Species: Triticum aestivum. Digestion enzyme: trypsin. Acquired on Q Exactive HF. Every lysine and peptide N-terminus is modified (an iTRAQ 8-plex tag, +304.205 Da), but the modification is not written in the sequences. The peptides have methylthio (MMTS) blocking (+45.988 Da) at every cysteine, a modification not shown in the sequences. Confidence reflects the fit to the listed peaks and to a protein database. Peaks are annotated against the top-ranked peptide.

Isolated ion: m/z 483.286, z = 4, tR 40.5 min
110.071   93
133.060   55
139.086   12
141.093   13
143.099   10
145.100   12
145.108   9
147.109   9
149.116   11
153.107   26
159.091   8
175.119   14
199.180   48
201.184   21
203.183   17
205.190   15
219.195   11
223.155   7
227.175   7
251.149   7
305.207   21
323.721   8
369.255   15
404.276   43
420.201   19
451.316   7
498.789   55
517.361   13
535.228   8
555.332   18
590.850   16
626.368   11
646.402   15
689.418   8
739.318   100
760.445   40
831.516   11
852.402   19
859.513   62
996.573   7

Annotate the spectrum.
imm H: 110.071
y1: 133.060
int(HI-CO): 223.155
int(HI): 251.149
b1: 404.276
b6 2+: 498.789
b2: 517.361
b7 2+: 555.332
b8 2+: 590.850
b9 2+: 626.368
b3: 646.402
int(AANK): 689.418
b4: 760.445
a5: 831.516
b5: 859.513
b6: 996.573

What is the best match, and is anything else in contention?
1) VLENVHIAANKN (firm)

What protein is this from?
Serine hydroxymethyltransferase (LOC123096060, A0A0C4BJE5), residues 397 to 408 (other genes whose proteins hold it: 1).